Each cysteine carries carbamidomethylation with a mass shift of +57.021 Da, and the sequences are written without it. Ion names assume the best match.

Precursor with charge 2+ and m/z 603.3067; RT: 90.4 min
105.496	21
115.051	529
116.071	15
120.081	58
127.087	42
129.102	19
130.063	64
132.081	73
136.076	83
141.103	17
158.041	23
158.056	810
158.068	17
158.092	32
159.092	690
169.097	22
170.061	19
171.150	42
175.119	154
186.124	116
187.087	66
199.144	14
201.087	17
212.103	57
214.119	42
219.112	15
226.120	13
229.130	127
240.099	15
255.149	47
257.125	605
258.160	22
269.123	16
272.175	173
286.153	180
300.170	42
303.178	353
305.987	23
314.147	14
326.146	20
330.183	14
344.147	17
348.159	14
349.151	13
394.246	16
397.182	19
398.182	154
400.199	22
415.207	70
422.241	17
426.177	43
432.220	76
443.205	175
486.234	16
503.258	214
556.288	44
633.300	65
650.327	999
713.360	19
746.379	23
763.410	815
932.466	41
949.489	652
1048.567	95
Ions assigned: y1 (175.12); y2 (303.18); y3 (432.22); y4 (503.26); y5 (650.33); y6 (763.41); y7 (949.49); y8 (1048.57); b1 (158.06); b2 (257.13); b3 (443.21); b4 (556.29); y1-17 (158.09); y2-17 (286.15); y4-17 (486.23); y5-17 (633.30); y6-17 (746.38); y7-17 (932.47); b2-17 (240.10); b3-17 (426.18); a1 (130.06); a2 (229.13); a3 (415.21); internal AE (201.09); internal FA (219.11); internal WI-28 (272.18); internal WI (300.17); internal FAE (348.16); immonium F (120.08); immonium W (159.09)
What it could be:
1) [+43.0058]-NVWIFAEQR (confidence 0.90)
PTMs: carbamylation on the N-terminus
Elemental formula: C55H80N16O15
Backbone bonds with an ion: 8 of 8
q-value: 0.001
Residues whose order the peaks leave open: none

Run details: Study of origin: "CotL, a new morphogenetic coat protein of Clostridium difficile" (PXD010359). Species of origin: Clostridioides difficile 630. Sample conditions: strain: 630; material: spores; extract: total spore proteins, urea 8 M. The proteins underwent trypsin digestion. Instrument = Q Exactive HF; fragmentation = HCD.